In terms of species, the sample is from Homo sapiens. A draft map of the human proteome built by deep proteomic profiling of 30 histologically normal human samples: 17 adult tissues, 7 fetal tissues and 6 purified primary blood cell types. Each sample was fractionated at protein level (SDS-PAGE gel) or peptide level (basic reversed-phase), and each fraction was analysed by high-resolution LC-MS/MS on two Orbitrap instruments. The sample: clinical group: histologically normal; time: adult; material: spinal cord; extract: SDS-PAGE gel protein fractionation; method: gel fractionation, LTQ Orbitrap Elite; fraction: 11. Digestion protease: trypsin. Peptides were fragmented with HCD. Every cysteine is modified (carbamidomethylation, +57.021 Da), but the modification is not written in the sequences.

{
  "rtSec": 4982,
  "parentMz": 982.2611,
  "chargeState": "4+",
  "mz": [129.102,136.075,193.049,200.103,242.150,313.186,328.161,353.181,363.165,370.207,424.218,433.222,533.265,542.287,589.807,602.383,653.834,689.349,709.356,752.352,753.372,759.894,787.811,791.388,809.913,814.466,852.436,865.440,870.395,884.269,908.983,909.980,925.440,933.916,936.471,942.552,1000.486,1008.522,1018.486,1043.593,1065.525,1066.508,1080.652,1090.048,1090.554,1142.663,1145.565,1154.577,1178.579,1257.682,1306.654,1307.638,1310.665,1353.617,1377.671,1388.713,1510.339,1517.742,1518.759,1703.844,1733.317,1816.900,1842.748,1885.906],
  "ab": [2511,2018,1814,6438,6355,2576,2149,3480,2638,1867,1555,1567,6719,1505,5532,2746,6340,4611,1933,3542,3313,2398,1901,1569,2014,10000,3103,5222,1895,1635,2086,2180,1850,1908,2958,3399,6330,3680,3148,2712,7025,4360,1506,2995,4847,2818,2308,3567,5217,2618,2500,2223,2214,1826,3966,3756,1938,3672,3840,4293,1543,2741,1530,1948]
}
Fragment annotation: [(602.383, "y6+"), (814.466, "y8+ +PD"), (942.552, "y9+ +K"), (1043.593, "y10+ +T"), (1142.663, "y11+ +V"), (1257.682, "y12+ +D"), (1388.713, "y13+ +M"), (1703.844, "y16+ +SVE"), (852.436, "y16++"), (908.983, "y17++ +I"), (1008.522, "y19++ +AQ"), (1090.048, "y20++ +Y"), (1154.577, "y21++ +Q(+0.98)"), (1310.665, "y24++ +AQI"), (752.352, "b6+"), (865.440, "b7+ +I"), (433.222, "b7++"), (936.471, "b8+ +A"), (1065.525, "b9+ +E"), (533.265, "b9++"), (1178.579, "b10+ +L"), (589.807, "b10++"), (1306.654, "b11+ +Q"), (653.834, "b11++"), (1377.671, "b12+ +A"), (689.349, "b12++"), (753.372, "b13++ +Q"), (809.913, "b14++ +I"), (129.102, "y1-H2O+"), (1145.565, "y21-H2O++"), (424.218, "b7-H2O++"), (200.103, "int. QA"), (242.150, "int. LQ"), (313.186, "int. LQA"), (328.161, "int. QAQ"), (363.165, "int. YAQ"), (136.075, "imm Y"), (1090.554, "y20++ 13C")]
Candidates:
1) KVHEEEIAELQAQIQ(+0.98)YAQISVEMDVTKPDLSAALK (confidence 50%)
2) KVHEEEIAELQAQIQYAQ(+0.98)ISVEMDVTKPDLSAALK (confidence 40%)
3) KVHEEEIAELQAQIQYAQISVEMDVTKPDLSAALK at M+1 (confidence 10%)
Source protein: Neurofilament light polypeptide (NEFL, P07196)
Protein positions: 225-259
Neutral mass: 3925.015 Da